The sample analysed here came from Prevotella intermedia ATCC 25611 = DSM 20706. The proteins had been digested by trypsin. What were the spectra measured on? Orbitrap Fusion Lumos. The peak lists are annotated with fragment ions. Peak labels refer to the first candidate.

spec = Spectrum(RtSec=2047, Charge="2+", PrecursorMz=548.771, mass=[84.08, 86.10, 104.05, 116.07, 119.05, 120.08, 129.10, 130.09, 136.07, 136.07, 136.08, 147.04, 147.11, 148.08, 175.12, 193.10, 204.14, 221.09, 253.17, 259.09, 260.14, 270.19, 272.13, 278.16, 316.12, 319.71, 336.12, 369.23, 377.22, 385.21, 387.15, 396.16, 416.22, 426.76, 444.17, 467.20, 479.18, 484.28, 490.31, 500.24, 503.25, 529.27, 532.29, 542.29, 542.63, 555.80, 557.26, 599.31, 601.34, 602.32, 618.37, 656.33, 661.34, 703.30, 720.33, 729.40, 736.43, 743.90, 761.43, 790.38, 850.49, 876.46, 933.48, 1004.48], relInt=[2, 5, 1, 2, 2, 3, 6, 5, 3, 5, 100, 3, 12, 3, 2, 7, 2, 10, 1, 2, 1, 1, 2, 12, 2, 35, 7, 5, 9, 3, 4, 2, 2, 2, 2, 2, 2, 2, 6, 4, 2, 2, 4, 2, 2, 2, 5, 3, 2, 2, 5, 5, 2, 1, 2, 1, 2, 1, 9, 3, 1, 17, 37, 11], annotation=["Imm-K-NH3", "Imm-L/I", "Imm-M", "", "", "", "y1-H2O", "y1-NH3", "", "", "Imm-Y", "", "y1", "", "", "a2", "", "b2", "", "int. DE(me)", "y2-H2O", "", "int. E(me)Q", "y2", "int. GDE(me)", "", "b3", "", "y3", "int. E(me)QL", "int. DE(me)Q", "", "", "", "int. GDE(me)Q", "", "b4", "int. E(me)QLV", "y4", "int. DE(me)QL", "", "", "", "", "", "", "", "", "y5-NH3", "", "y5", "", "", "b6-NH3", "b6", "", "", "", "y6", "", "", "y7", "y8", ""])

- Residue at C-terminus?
  K (lysine).

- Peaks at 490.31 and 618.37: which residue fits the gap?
  The observed gap, 128.06, agrees with the residue mass of glutamine (Q), 128.06.

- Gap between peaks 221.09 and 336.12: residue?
  The spacing of 115.03 matches aspartate (D), whose residue mass is 115.03.

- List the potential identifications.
  YGDE(me)QLVMK (90%)

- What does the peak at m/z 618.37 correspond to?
  m/z 618.37 = y5; the last 5 residues (QLVMK), charge 1+.

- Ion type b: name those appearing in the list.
  b2, b3, b4 and b6.